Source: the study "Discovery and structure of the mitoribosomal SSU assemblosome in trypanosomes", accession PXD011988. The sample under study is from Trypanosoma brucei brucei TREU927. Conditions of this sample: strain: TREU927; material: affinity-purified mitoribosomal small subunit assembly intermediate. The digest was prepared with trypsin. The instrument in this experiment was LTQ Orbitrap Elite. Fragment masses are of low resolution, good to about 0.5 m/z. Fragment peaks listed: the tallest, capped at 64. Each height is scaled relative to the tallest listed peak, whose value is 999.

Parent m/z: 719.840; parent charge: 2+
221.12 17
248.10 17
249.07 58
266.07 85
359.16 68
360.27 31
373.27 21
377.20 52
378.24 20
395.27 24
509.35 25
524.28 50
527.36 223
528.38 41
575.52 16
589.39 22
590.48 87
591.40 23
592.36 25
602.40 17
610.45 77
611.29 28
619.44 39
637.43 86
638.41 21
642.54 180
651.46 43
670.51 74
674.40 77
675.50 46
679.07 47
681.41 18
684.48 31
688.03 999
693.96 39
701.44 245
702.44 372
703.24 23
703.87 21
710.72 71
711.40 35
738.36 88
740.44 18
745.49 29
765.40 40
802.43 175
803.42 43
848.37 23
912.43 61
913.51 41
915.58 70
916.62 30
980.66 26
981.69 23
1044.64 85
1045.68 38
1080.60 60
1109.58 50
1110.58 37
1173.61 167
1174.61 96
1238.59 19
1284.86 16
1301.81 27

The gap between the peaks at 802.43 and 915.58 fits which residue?
With a residue mass of 113.08, leucine or isoleucine (L/I) matches the gap of 113.15.

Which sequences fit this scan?
HQEELGAM[Oxidation]PAPSR 0.99

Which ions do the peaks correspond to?
248.10 (b(2)-H2O); 249.07 (b(2)-NH3); 266.07 (b(2)); 359.16 (y(3)); 373.27 (y(7)++); 377.20 (b(3)-H2O); 395.27 (b(3)); 509.35 (y(5)-H2O); 524.28 (b(4)); 527.36 (y(5)); 528.38 (y(5) isotope); 619.44 (b(5)-H2O); 637.43 (b(5)); 638.41 (b(5) isotope); 642.54 (y(12)-H2O++); 651.46 (y(12)++); 674.40 (y(6)); 745.49 (y(7)); 765.40 (b(7)); 802.43 (y(8)); 803.42 (y(8) isotope); 912.43 (b(8)); 913.51 (b(8) isotope); 915.58 (y(9)); 916.62 (y(9) isotope); 1044.64 (y(10)); 1045.68 (y(10) isotope); 1080.60 (b(10)); 1173.61 (y(11)); 1174.61 (y(11) isotope); 1301.81 (y(12))